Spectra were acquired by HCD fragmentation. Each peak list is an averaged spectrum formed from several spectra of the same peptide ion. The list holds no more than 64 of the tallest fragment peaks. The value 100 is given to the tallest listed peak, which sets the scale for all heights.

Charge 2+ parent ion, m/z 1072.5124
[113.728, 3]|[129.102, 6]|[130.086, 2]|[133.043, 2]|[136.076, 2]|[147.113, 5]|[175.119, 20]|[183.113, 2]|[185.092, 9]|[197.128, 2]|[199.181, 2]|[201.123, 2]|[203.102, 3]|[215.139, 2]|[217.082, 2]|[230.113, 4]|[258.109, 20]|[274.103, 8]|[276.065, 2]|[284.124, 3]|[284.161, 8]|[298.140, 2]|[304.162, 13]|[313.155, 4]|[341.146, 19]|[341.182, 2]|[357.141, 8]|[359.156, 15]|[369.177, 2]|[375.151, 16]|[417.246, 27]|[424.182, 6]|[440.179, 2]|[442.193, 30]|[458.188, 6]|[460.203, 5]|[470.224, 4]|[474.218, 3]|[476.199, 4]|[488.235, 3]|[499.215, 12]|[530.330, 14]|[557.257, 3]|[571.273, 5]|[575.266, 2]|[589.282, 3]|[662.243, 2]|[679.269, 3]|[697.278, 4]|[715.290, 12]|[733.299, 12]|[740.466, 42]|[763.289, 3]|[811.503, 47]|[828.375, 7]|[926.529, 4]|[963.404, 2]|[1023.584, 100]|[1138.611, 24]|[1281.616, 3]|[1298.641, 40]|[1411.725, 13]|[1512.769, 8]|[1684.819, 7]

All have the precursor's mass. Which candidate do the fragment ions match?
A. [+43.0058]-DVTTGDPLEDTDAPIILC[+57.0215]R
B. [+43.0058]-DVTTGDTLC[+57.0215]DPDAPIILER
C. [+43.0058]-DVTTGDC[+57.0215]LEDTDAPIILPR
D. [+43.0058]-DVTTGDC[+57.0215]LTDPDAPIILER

Candidate B, [+43.0058]-DVTTGDTLC[+57.0215]DPDAPIILER.

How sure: 99%
Peak annotations: 175.119 (y1), 304.162 (y2), 417.246 (y3), 530.330 (y4), 740.466 (y6), 811.503 (y7), 926.529 (y8), 1023.584 (y9), 1138.611 (y10), 1298.641 (y11), 1411.725 (y12), 1512.769 (y13), 1684.819 (y15), 258.109 (b2), 359.156 (b3), 460.203 (b4), 733.299 (b7), 1281.616 (y11-NH3), 341.146 (b3-H2O), 442.193 (b4-H2O), 499.215 (b5-H2O), 715.290 (b7-H2O), 828.375 (b8-H2O), 230.113 (a2), 183.113 (internal VT-H2O), 185.092 (internal TT-H2O), 197.128 (internal TL-H2O), 201.123 (internal VT), 203.102 (internal TT), 215.139 (internal TL), 217.082 (internal DT), 274.103 (internal TGD), 276.065 (internal C[+57.0215]D), 284.124 (internal PDA), 375.151 (internal TTGD), 133.043 (immonium C(cam))